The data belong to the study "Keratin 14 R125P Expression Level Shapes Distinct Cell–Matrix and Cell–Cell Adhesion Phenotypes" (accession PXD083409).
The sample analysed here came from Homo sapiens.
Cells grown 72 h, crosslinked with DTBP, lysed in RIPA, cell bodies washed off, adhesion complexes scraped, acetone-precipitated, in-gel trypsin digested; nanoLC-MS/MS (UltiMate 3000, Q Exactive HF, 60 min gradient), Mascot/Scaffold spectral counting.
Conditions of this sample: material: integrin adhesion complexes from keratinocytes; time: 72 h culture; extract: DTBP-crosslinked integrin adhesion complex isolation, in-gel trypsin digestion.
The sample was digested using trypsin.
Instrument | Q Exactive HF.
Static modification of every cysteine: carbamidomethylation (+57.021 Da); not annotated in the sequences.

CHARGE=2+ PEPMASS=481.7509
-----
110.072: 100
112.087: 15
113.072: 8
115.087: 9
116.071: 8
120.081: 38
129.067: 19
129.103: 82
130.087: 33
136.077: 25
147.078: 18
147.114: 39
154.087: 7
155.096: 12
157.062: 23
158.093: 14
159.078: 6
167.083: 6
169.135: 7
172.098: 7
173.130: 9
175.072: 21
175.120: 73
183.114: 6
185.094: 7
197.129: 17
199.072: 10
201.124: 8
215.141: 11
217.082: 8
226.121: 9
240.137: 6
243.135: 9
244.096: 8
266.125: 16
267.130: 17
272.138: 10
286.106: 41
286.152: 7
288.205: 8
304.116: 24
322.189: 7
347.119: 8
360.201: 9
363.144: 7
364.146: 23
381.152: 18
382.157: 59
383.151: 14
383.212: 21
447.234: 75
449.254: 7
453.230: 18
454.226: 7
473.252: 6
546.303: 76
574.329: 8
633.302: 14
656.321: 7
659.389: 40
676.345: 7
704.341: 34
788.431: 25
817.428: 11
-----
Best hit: SSELVSANR - near certain
PTMs: none; Calculated monoisotopic mass: 961.4829 Da; Mass error: +4.5 ppm; Share of listed intensity explained: 36%; Cleavages seen: 6 of 8; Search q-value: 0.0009; Taxon: Bos taurus; Measured neutral mass: 961.487 Da
Peaks accounted for: 112.09 -> immonium R-NH3, 147.08 -> a2, 157.06 -> b2-H2O, 158.09 -> y1-NH3, 175.07 -> b2, 175.12 -> y1, 272.14 -> y2-NH3, 286.11 -> b3-H2O, 304.12 -> b3, 360.20 -> y3, 447.23 -> y4, 546.30 -> y5, 659.39 -> y6, 788.43 -> y7